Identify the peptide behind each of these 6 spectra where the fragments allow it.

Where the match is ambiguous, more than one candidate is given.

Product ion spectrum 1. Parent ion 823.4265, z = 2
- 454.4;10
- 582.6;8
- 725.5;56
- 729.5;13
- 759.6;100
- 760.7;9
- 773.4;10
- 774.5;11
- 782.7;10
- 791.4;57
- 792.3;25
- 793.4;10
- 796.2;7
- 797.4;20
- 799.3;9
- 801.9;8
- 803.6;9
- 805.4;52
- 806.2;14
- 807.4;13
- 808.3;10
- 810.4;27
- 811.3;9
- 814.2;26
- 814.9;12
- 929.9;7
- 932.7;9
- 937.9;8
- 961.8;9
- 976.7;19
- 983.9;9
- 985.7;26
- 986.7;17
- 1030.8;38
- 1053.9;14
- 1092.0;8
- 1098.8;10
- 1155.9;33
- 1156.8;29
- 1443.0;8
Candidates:
* STTTVGLGQAM[Oxidation]GAHLGK via the M+1 peak (moderate, 70%)
* something unlisted (very low, 30%)
Annotation: y4 454.4; y6 582.6; y7 729.5; p-H2O^2 814.2; y10 985.7; y10+i 986.7; y11 1098.8; y12 1155.9; y12+i 1156.8

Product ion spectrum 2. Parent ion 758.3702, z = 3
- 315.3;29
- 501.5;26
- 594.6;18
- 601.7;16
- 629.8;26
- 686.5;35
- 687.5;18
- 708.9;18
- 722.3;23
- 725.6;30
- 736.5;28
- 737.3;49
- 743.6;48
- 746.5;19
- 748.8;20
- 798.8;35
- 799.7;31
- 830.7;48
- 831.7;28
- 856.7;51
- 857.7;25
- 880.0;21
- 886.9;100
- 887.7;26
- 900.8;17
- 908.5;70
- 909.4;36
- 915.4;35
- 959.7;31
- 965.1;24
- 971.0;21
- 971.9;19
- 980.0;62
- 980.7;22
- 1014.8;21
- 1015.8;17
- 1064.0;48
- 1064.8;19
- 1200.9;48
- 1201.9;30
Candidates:
* LGVN[Deamidated]PIMMSAGELESGNAGEPAK (low, 60%)
* LGVNPIMMSAGELESGNAGEPAK via the M+1 peak (very low, 25%)
Deamidation and a 13C precursor both add about 1 Da.
Annotation, assuming the first: y3 315.3; y5 501.5; y12^2 or b12^2 601.7; y13^2 629.8; y7 686.5; y7+i 687.5; y15^2 708.9; y8 743.6; y9 830.7; y9+i 831.7; b18^2 886.9; b19^2 915.4; y10 959.7; b20^2 980.0; b22^2 1064.0

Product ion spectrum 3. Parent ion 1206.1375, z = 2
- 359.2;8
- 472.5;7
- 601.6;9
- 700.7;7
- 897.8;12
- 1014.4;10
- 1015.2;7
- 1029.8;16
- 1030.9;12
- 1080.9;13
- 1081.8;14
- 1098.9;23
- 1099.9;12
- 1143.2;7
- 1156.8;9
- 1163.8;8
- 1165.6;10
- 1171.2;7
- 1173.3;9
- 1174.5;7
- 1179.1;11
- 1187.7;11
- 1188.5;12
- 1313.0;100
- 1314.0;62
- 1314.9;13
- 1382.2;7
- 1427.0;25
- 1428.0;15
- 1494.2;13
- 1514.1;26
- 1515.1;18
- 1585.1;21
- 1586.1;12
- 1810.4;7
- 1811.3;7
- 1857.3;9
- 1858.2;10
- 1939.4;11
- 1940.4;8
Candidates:
* IDILVSNAASNPSVDTLVEIPDK via the M+1 peak (high, 85%)
* something unlisted (very low, 15%)
Annotation: y4 472.5; y5 601.6; y6 700.7; b9 897.8; y9 1029.8; y9+i 1030.9; b11-H2O 1080.9; b11-NH3 1081.8; b11 1098.9; b11+i 1099.9; y12 1313.0; y12+i 1314.0; b14 1382.2; y13 1427.0; y13+i 1428.0; y14 1514.1; y14+i 1515.1; y15 1585.1; y15+i 1586.1; b18 1810.4; b18+i 1811.3; y18 1857.3; y18+i 1858.2; b19 1939.4; b19+i 1940.4

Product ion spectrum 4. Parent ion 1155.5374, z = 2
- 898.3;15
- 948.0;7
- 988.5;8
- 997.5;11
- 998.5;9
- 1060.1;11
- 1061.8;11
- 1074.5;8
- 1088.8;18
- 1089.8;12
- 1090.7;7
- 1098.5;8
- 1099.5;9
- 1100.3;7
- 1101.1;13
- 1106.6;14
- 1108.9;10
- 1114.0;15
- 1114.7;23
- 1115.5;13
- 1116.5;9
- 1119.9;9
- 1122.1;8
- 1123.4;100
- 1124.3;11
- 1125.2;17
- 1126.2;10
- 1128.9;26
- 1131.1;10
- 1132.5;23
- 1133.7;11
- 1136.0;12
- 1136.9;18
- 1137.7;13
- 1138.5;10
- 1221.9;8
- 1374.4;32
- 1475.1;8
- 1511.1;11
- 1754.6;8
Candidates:
* NSDVVHM[Oxidation]TSYAPLFVNNNDR via the M+1 peak (very low, 35%)
* NSDVVHM[Oxidation]TSYAPLFVNN[Deamidated]NDR (very low, 5%)
* NSDVVHM[Oxidation]TSYAPLFVNNN[Deamidated]DR (very low, 5%)
* something unlisted (low, 55%)
Deamidation and a 13C precursor both add about 1 Da.
Annotation, assuming the first: y9 1088.8; y9+i 1089.8; b10-H2O 1132.5

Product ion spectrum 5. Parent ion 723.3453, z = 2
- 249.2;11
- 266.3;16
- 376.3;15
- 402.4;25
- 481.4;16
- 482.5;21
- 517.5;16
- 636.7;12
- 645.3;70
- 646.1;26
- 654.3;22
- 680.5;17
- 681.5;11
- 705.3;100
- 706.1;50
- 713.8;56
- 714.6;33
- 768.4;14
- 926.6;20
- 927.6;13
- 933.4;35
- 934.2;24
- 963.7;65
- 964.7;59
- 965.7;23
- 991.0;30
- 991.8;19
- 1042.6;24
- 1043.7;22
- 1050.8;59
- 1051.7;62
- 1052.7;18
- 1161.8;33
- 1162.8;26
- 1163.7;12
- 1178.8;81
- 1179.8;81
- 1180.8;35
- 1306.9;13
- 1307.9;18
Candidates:
* HQQSPWYDNLR via the M+2 peak (very high, 99%)
Annotation: b2-NH3 249.2; b2 266.3; b3-H2O 376.3; y3 402.4; b4 481.4; y7^2 482.5; y4 517.5; y10^2 654.3; y5 680.5; p-H2O^2 713.8; b7 927.6; y7 963.7; b8 1042.6; y8 1050.8; y9 1178.8; y10 1306.9

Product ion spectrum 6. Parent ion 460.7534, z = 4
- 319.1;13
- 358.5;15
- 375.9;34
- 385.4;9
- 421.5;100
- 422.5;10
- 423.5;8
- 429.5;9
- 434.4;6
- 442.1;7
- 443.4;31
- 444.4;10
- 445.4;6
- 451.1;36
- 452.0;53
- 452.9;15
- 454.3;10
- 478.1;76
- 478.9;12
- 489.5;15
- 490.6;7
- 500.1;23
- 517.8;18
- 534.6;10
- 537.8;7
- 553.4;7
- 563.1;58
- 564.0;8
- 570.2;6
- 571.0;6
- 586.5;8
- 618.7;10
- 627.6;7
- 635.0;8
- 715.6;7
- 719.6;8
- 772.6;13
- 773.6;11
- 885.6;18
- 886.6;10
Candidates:
* LDFLPEGIIPPHTHPR via the M+1 peak (very high, 99%)
Annotation: y8^3 319.1; b6^2 or b3-H2O 358.5; y10^3 375.9; y7^2 421.5; b8-H2O^2 434.4; b8^2 443.4; y12^3 451.1; y8^2 478.1; b4 489.5; b4+i 490.6; b9^2 500.1; y9^2 534.6; y14^3 537.8; y10^2 563.1; b5 586.5; y11^2 627.6; b6 715.6; b7 772.6; b8 885.6; b8+i 886.6

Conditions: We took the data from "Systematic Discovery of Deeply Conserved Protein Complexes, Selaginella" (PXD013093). The sample under study is from Selaginella moellendorffii. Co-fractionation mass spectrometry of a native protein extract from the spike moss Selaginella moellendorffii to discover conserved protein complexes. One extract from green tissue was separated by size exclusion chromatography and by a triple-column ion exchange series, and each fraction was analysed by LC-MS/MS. Enzymatic digestion was performed using trypsin. Instrument of acquisition: Orbitrap Fusion Lumos. Low-resolution MS/MS; allow 0.5 m/z on fragment masses.